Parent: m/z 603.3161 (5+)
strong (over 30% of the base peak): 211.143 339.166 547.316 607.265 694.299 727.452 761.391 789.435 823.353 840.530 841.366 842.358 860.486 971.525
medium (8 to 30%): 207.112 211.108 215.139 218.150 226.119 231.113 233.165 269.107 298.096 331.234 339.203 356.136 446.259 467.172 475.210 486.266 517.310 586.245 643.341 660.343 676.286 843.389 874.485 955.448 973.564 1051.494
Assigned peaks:
* 218.15 = y2 +AK
* 331.23 = y3 +L
* 446.26 = y4 +D
* 547.32 = y5 +T
* 789.44 = y7 +NK
* 860.49 = y8 +A
* 973.56 = y9 +L
* 211.11 = b2-H2O
* 339.17 = b3-H2O
* 607.27 = b5-H2O
* 694.30 = b6-H2O
* 841.37 = b7-H2O
* 842.36 = b7-NH3
* 1051.49 = b9-H2O
* 955.45 = b16-NH3++
* 211.14 = int. PL
* 215.14 = int. TL
* 269.11 = int. MH
* 298.10 = int. HC[Carbamidomethyl]
* 339.20 = int. PLQ
* 356.14 = int. MHS
Ranking: {"EVQMHSFPLQFTLHC[Carbamidomethyl]ALLANKTDLAK": "90%"}
Modifications: carbamidomethylation on C15 | Elemental formula: C135H214N36O38S2 | Intensity explained: 53% | Protein: Leucine-rich PPR motif-containing protein, mitochondrial (LRPPRC, P42704) | Protein's organism: Homo sapiens

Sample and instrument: The sample material stems from Homo sapiens. The proteins were cleaved with trypsin. Method used for fragmentation: HCD.